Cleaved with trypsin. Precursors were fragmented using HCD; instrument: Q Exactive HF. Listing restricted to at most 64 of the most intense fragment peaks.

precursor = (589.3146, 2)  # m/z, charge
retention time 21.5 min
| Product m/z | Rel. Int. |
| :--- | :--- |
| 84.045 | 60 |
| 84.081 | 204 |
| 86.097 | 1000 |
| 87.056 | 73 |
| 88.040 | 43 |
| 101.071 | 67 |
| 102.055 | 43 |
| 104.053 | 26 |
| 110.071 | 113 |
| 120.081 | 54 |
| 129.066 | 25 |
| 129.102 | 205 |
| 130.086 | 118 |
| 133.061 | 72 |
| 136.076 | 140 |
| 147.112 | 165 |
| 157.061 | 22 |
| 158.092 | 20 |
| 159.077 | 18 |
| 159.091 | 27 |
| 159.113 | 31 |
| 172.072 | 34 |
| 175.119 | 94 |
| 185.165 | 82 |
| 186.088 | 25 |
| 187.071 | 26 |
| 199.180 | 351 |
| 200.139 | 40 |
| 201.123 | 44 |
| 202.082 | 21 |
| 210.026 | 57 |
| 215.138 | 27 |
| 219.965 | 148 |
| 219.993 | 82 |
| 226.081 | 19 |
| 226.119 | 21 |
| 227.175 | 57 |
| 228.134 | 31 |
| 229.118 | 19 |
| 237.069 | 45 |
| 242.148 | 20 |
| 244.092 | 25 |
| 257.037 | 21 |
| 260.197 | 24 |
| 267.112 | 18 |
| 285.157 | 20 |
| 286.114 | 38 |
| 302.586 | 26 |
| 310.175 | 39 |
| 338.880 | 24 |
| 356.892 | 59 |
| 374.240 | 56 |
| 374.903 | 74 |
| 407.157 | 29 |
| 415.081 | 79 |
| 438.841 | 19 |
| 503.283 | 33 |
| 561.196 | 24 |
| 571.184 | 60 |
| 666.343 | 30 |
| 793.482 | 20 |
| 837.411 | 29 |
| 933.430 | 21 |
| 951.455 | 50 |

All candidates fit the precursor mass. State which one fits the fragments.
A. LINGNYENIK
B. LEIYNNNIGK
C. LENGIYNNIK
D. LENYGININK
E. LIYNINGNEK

LINGNYENIK (A). Matched b and y ions by option: 8 for A, 1 for B, 3 for C, 2 for D and 3 for E.

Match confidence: confident, 99%
Identified fragments:
mz,ion
84.045,imm E-H2O
84.081,imm K-NH3
86.097,imm L/I
87.056,imm N
102.055,imm E
129.102,y1-H2O
130.086,y1-NH3
136.076,imm Y
147.112,y1
172.072,int NG
199.180,a2
200.139,int IN-CO
226.081,int EN-H2O
227.175,b2
228.134,int IN
244.092,int EN
260.197,y2
285.157,int ING
286.114,int NGN
374.240,y3
407.157,int NYE
503.283,y4
666.343,y5
837.411,y7
951.455,y8